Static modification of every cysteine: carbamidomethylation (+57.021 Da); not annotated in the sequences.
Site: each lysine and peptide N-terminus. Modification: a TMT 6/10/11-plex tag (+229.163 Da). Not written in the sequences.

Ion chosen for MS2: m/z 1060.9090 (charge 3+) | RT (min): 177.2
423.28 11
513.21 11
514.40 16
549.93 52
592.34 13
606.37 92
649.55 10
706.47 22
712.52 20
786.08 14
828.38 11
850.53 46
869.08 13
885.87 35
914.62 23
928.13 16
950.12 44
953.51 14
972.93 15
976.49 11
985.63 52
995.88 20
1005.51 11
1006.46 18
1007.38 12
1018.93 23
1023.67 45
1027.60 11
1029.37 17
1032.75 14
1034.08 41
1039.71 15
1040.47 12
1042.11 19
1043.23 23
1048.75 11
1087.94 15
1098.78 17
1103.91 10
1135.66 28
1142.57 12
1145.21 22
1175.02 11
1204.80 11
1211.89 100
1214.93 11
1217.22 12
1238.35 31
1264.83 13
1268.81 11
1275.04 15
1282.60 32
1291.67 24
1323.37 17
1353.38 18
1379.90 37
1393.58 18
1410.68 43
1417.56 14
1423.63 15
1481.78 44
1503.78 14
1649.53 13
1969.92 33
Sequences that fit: {"KLDLVAIPDFEAGAM[Oxidation]ENWGLLTFR": "high, 99%"}
Modifications: oxidation on M15 | Elemental formula: C141[13C]8H232N32[15N]2O40S | Error: -1.4 ppm | Share of listed intensity explained: 68% | Bonds covered: 17 of 23 | Protein match: Leucyl-cystinyl aminopeptidase (Lnpep, Q8C129) | Precursor neutral mass: 3179.705 Da | Residues whose order the peaks leave open: K1-V5, P8-D9, T22-F23
Peak labels:
mz,ion
423.28,y3
514.40,b5++
549.93,b6++
606.37,b7++
649.55,y5
706.47,y6
712.52,b9++
786.08,b10++
850.53,b11++
885.87,b12++
914.62,b13++
928.13,y16-H2O++
950.12,b14++
976.49,y17-H2O++
985.63,y17++
1006.46,y8
1007.38,y8 iso1
1023.67,b15++
1027.60,b5
1042.11,y18++
1087.94,b16++
1098.78,b6
1135.66,y9
1145.21,b17++
1211.89,b7
1238.35,b18++
1282.60,y10
1323.37,b20++
1379.90,b21++
1410.68,y12
1481.78,y13
1503.78,b23++
1969.92,y17

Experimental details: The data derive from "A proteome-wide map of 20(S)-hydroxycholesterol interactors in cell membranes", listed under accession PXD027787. The origin of the sample is Mus musculus. Biotinylated probe pulldowns from NIH3T3 cell lysates; on-bead reduction, alkylation and trypsin digestion; C18 stage-tip desalting; TMT6/TMT10 labelling or label-free; Orbitrap Eclipse with real-time search and Q Exactive HF. Recorded for this sample: strain: NIH3T3; material: cell lysate; extract: biotinylated 20(S)-hydroxycholesterol probe pulldown; method: TMT6plex labelling, real-time search. Enzyme used for proteolysis: trypsin. Peptides were fragmented with CID. Fragments were measured at unit resolution, so match them within 0.5 m/z.